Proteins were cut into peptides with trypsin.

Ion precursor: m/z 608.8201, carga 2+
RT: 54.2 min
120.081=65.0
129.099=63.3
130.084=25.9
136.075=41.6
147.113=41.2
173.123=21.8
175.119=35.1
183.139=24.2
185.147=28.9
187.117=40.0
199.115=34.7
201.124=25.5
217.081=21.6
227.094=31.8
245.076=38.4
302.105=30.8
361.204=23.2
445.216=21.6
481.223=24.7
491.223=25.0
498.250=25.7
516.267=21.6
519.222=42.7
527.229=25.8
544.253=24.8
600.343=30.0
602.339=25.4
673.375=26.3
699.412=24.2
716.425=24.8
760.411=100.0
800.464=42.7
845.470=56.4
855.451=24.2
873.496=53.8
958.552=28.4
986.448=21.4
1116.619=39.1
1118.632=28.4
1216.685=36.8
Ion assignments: [(175.119, "y1+"), (602.339, "y5+"), (673.375, "y6+"), (760.411, "y7+"), (873.496, "y8+"), (245.076, "b2+"), (544.253, "b5+"), (217.081, "a2+"), (516.267, "a5+")]
Best match: EDVLSAWAGIR 99%
PTMs: none | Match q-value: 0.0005 | Measured neutral mass: 1215.626 Da | Residues the ladder does not order: E1-D2, W7-I10